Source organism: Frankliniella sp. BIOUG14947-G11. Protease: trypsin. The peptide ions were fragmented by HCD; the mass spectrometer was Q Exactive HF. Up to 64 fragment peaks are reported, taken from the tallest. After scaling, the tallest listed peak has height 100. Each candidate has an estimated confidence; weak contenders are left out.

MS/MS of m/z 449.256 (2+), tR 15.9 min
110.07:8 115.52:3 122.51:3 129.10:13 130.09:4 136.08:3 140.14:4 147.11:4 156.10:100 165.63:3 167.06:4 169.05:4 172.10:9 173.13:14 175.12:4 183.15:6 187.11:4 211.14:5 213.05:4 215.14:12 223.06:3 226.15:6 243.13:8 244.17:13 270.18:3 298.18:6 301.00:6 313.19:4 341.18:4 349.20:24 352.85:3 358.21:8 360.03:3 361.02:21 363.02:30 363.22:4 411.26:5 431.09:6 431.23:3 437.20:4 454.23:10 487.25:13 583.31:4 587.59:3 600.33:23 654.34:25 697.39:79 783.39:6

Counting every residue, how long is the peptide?
Length: 7 residues.

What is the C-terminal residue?
K, that is, lysine.

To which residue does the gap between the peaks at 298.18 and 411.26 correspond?
The gap equals 113.08 and corresponds to leucine or isoleucine (L/I), which has a residue mass of 113.08.

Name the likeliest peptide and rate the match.
#1 K[+72.0211]PIENPK (prob. 90%)

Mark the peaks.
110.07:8[?] 115.52:3[?] 122.51:3[?] 129.10:13[y1-H2O] 130.09:4[y1-NH3] 136.08:3[?] 140.14:4[?] 147.11:4[y1] 156.10:100[?] 165.63:3[?] 167.06:4[?] 169.05:4[?] 172.10:9[?] 173.13:14[a1] 175.12:4[?] 183.15:6[int. PI-CO] 187.11:4[?] 211.14:5[int. PI] 213.05:4[?] 215.14:12[int. IE-CO] 223.06:3[?] 226.15:6[y2-H2O] 243.13:8[int. IE] 244.17:13[y2] 270.18:3[a2] 298.18:6[b2] 301.00:6[?] 313.19:4[?] 341.18:4[y3-NH3] 349.20:24[y6²⁺] 352.85:3[?] 358.21:8[y3] 360.03:3[?] 361.02:21[?] 363.02:30[?] 363.22:4[?] 411.26:5[b3] 431.09:6[?] 431.23:3[?] 437.20:4[?] 454.23:10[int. PIEN] 487.25:13[y4] 583.31:4[y5-NH3] 587.59:3[?] 600.33:23[y5] 654.34:25[b5] 697.39:79[y6] 783.39:6[?]